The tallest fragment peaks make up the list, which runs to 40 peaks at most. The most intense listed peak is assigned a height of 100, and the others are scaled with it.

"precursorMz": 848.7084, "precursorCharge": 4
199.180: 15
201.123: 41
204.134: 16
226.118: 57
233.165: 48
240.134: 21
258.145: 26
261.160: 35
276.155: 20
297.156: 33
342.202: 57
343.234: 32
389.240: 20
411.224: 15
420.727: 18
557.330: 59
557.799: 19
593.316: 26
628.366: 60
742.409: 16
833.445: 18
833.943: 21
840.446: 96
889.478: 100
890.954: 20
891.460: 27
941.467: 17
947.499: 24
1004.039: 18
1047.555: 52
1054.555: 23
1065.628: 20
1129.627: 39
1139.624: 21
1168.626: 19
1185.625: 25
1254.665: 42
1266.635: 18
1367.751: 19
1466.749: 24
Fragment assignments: 276.155: y2, 389.240: y3, 557.330: y5, 840.446: y8, 420.727: y8++, 833.445: y15++, 890.954: y16++, 947.499: y17++, 1004.039: y18++, 1047.555: y19++, 1139.624: y21++, 201.123: b2, 258.145: b3, 628.366: b6, 742.409: b7, 889.478: b8, 557.799: b10++, 1185.625: b11, 593.316: b11++, 240.134: b3-H2O, 1168.626: b21-NH3++, 226.118: internal PQ, 297.156: internal PQA, 342.202: internal LLD, 411.224: internal PALE, 833.943: y15++ isotope, 891.460: y16++ isotope
Proposed peptides:
1. LSGLKENFPQAISLLDELLRDAQPDAPALEK: 99%
Elemental formula: C151H247N39O49
Monoisotopic mass: 3390.8035 Da
Precursor error: +0.3 ppm
Matched intensity: 73%
Bond coverage: 16 of 30
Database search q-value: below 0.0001
Protein's organism: Chlorobaculum tepidum
Precursor neutral mass: 3390.804 Da

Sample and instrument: Sample from Chlorobaculum tepidum TLS. Conditions of this sample: material: whole cell lysate; time: 40 hours post incubation. The protease here was trypsin. The technique used to fragment the peptides was HCD.